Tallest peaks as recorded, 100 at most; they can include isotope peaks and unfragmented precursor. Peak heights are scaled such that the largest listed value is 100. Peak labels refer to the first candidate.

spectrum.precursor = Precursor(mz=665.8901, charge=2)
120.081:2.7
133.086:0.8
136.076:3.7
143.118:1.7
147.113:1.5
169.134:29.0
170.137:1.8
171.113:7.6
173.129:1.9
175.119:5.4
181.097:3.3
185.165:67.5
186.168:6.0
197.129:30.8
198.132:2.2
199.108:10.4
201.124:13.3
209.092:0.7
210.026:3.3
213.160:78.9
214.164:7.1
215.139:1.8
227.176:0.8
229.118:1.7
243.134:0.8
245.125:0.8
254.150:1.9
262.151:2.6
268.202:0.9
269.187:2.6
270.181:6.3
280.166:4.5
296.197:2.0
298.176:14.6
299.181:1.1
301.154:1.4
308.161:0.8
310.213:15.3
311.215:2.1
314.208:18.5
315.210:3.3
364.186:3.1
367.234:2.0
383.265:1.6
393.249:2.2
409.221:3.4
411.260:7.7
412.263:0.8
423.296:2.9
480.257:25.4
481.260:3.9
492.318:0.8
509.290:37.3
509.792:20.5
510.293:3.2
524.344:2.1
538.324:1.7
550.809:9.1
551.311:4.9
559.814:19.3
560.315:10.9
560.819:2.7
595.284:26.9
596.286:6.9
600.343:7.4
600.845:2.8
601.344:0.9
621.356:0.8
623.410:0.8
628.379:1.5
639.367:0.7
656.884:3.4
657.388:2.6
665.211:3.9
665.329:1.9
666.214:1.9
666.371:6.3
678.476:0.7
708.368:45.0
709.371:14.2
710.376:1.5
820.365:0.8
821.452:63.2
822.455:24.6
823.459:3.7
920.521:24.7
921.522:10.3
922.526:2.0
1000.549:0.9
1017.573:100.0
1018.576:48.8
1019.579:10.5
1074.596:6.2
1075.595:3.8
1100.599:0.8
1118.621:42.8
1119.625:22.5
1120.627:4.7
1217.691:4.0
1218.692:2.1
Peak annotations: 120.08 [immonium F], 169.13 [int(PV-CO)], 170.14 [int(PV-CO) 13C], 171.11 [int(TP-CO)], 173.13 [int(VT-CO)], 175.12 [y1], 181.10 [int(TP-H2O)], 185.17 [a2], 186.17 [a2 13C], 197.13 [int(PV)], 198.13 [int(PV) 13C], 199.11 [int(TP)], 201.12 [int(VT)], 213.16 [b2], 214.16 [b2 13C], 227.18 [int(LL)], 229.12 [int(LD)], 245.13 [y2-NH3], 262.15 [y2], 280.17 [int(VTP-H2O)], 296.20 [b3-H2O], 298.18 [int(VTP)], 299.18 [int(VTP) 13C], 310.21 [int(PVL)], 311.22 [int(PVL) 13C], 314.21 [b3], 315.21 [b3 13C], 383.27 [a4], 393.25 [b4-H2O], 409.22 [y3], 411.26 [b4], 412.26 [b4 13C], 423.30 [int(PVLL)], 480.26 [y4], 481.26 [y4 13C], 492.32 [b5-H2O], 509.29 [y9^2], 509.79 [y9^2 13C], 510.29 [y9^2 13C2], 538.32 [int(PVLLD)], 550.81 [y10-H2O^2], 551.31 [y10-H2O^2 13C], 559.81 [y10^2], 560.32 [y10^2 13C], 560.82 [y10^2 13C2], 595.28 [y5], 596.29 [y5 13C], 600.34 [y11-H2O^2], 600.85 [y11-H2O^2 13C], 601.34 [y11-H2O^2 13C2], 623.41 [b6], 656.88 [precursor-H2O^2], 657.39 [precursor-H2O^2 13C], 708.37 [y6], 709.37 [y6 13C], 710.38 [y6 13C2], 821.45 [y7], 822.46 [y7 13C], 823.46 [y7 13C2], 920.52 [y8], 921.52 [y8 13C], 922.53 [y8 13C2], 1000.55 [y9-NH3], 1017.57 [y9], 1018.58 [y9 13C], 1019.58 [y9 13C2], 1118.62 [y10], 1119.63 [y10 13C], 1120.63 [y10 13C2], 1217.69 [y11], 1218.69 [y11 13C]
Putative IDs:
1. IVTPVLLDAFSR (secure, 99%)
Molecular formula: C62H103N15O17 | Precursor mass error: +0.0 ppm | Intensity explained: 94% | Bonds covered: 11 of 11 | Protein's organism: Synechocystis sp. | Order not fixed by the main ion series: none

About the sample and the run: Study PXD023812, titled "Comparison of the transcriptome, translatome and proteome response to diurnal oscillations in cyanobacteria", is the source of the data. Derived from Synechocystis sp. PCC 6803 substr. GT-I. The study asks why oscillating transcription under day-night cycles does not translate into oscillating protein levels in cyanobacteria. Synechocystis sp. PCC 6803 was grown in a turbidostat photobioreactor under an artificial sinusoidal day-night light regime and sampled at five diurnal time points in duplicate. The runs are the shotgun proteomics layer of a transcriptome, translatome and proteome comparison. Recorded for this sample: strain: PCC 6803 substrain GT-I; material: cells; medium: BG-11; setting: turbidostat photobioreactor, artificial day-night light regime, 7% CO2. For digestion, trypsin was used. Fragmentation by HCD; spectra measured on Q Exactive HF.